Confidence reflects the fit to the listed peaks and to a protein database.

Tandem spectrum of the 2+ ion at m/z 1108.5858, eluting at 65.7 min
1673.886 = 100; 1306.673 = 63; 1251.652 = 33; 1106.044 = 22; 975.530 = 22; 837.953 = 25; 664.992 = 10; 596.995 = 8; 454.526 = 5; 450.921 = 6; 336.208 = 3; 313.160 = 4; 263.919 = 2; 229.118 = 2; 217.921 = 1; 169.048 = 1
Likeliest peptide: DLVNTPPLDLYPATFVDAVR
Match confidence: low
Other contenders: nothing close
Measured neutral mass: 2215.157 Da
Annotation:
229.118 → b2
975.530 → y9
1251.652 → y11
1673.886 → y15

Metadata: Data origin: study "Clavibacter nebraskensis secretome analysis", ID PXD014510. The biological source of the sample is Clavibacter nebraskensis NCPPB 2581. Sample conditions: material: bacterial secretome; strain: DOAB232 (weakly aggressive); medium: tomato xylem sap (non-host). Cleaved with trypsin. Analysis was carried out on Q Exactive.